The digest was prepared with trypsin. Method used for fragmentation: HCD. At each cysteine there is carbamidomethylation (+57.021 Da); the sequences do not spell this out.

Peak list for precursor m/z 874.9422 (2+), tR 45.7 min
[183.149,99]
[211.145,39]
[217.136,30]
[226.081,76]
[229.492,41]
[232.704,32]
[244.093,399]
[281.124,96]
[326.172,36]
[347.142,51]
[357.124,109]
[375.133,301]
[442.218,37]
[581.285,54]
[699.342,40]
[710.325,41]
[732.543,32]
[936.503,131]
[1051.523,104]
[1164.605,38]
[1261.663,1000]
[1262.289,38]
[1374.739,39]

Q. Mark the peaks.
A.
ion	m/z
internal IP-CO	183.149
internal IP	211.145
b(2)-H2O	226.081
b(2)	244.093
internal PID	326.172
a(3)	347.142
b(3)-H2O	357.124
b(3)	375.133
y(4)	581.285
y(5)	710.325
y(7)	936.503
y(8)	1051.523
y(9)	1164.605
y(10)	1261.663
y(11)	1374.739

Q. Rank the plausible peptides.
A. ENMIPIDLLEFCVR
Conf.: secure
Not ruled out: -

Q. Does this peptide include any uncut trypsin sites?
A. No site was missed.

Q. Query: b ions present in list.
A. b2 and b3.